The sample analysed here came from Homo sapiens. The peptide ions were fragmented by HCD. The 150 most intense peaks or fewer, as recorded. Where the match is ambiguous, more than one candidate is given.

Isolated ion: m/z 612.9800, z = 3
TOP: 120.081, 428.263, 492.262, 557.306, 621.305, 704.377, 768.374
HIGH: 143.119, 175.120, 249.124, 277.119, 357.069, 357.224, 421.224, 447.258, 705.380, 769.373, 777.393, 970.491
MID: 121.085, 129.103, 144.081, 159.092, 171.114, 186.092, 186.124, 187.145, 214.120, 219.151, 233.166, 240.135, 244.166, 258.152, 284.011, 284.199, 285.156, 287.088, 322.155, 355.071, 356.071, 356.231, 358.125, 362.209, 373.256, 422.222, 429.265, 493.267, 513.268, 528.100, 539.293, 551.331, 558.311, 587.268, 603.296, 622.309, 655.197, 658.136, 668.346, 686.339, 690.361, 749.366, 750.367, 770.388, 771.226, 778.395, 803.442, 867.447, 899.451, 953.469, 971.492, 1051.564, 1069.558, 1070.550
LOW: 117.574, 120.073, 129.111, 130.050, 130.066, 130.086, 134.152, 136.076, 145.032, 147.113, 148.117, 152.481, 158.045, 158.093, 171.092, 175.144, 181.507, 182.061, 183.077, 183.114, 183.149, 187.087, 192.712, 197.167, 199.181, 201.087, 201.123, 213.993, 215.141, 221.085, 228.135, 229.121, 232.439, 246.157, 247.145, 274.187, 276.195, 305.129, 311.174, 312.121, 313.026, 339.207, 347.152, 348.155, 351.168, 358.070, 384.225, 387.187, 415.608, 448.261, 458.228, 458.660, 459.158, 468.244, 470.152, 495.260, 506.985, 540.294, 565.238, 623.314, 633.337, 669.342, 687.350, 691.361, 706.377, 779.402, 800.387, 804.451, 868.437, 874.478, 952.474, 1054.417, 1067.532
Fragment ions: 704.377 = y6-CH4SO | 428.263 = y4-CH4SO | 557.306 = y5-CH4SO | 120.081 = immonium F | 492.262 = y4 | 768.374 = y6 | 621.305 = y5 | 175.120 = y1 | 970.491 = b9 | 143.119 = a2 | 769.373 = y6 iso1 | 705.380 = y6-CH4SO iso1 | 357.224 = y3-CH4SO | 421.224 = y3 | 558.311 = y5-CH4SO iso1 | 171.114 = b2 | 493.267 = y4 iso1 | 971.492 = b9 iso1 | 622.309 = y5 iso1 | 1069.558 = b10 | 429.265 = y4-CH4SO iso1 | 285.156 = b3 | 322.155 = y2 | 803.442 = y7-CH4SO | 899.451 = b8 | 867.447 = y7 | 513.268 = b5 | 356.231 = a4 | 953.469 = b9-NH3 | 603.296 = y5-H2O | 121.085 = immonium F iso1 | 874.478 = y8-CH4SO | 804.451 = y7-CH4SO iso1 | 623.314 = y5 iso2 | 495.260 = b5-H2O | 458.228 = int KEEA | 384.225 = b4 | 952.474 = b9-H2O | 158.093 = y1-NH3 | 1067.532 = y9 | 348.155 = int FEA | 706.377 = y6-CH4SO iso2 | 387.187 = int EKE | 305.129 = y2-NH3
Candidate: GLNVEKEEAVFEAVM[Oxidation]R [99%]
Chemical formula: C79H129N21O27S; Calculated monoisotopic mass: 1835.9087 Da; Precursor error: +5.1 ppm; Backbone bonds with an ion: 13 of 15; Source protein: Kelch-like protein 40 (KLHL40, Q2TBA0); Organism: Homo sapiens; Neutral mass: 1835.918 Da; Residues the ladder does not order: G1-L2, K6-E7